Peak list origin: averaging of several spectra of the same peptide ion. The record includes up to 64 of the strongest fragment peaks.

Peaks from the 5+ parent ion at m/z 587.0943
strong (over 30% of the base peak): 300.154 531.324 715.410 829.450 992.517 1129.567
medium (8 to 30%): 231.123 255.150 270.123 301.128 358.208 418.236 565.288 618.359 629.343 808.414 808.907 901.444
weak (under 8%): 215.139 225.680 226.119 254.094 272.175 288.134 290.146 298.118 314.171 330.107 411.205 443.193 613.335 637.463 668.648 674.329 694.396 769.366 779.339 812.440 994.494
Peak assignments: y(2) +DR 290.15, y(3) +K 418.24, y(4) +L 531.32, y(5) +S 618.36, y(6) +P 715.41, y(6)++ 358.21, y(7) +N 829.45, y(8) +Y 992.52, y(9) +H 1129.57, y(9)++ 565.29, y(10)++ +K 629.34, y(13)++ +DDK 808.41, b(3) +ALE 314.17, b(5) +WL 613.34, y(7)-NH3 812.44, internal-LAD 300.15, internal-HY 301.13, y(13)++ isotope 808.91
Best match: ALEWLADIW[Oxidation]W[Oxidation]DDKKHYNPSLKDR
Reliability: 45%
Next best: ALEW[Oxidation]LADIW[Oxidation]WDDKKHYNPSLKDR - 45%; ALEW[Oxidation]LADIWW[Oxidation]DDKKHYNPSLKDR - 10%
The peaks do not settle the modification site.

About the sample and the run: Fragmentation mode: HCD.